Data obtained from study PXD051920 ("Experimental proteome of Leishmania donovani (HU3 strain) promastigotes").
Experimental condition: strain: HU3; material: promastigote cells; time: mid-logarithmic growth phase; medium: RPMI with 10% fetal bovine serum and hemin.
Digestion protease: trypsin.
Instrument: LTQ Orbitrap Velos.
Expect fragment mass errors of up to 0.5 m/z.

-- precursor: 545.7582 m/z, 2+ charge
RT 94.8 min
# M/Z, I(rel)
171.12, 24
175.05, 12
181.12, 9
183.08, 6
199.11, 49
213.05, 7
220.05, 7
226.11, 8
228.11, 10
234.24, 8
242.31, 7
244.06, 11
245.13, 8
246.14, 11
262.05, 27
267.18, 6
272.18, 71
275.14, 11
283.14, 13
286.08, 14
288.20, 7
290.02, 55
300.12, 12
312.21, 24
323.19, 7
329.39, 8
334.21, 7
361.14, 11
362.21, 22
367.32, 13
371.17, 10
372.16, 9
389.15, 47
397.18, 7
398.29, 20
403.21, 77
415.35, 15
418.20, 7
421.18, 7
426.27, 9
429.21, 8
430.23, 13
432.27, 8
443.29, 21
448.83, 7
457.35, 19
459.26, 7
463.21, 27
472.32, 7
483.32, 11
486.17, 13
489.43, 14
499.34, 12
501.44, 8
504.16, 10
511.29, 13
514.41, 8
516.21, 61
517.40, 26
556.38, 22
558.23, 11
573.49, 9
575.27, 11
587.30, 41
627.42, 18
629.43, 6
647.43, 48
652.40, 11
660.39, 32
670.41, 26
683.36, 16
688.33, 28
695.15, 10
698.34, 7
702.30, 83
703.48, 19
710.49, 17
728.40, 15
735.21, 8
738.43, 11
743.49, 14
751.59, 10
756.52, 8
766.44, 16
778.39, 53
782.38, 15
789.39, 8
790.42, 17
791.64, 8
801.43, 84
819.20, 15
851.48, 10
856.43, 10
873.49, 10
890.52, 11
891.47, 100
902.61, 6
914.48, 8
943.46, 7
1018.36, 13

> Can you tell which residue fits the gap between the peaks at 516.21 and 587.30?
The match is alanine (A): gap 71.09, residue mass 71.04.

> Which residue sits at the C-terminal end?
It is arginine (R).

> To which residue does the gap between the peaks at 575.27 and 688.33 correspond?
Gap 113.06: leucine or isoleucine (L/I), residue mass 113.08.

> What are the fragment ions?
y1 at 175.05, y2 at 272.18, y3 at 403.21, y4 at 516.21, y5 at 587.30, y6 at 702.30, y7 at 801.43, b2 at 290.02, b3 at 389.15, b4 at 504.16, b5 at 575.27, b6 at 688.33, b3-18 at 371.17, b4-18 at 486.17, a2 at 262.05, a3 at 361.14, y4 13C at 517.40, y6 13C at 703.48

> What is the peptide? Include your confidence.
C[+57.0215]EVDALMPR
How sure: 99%

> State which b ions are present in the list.
b2, b3, b4, b5 and b6.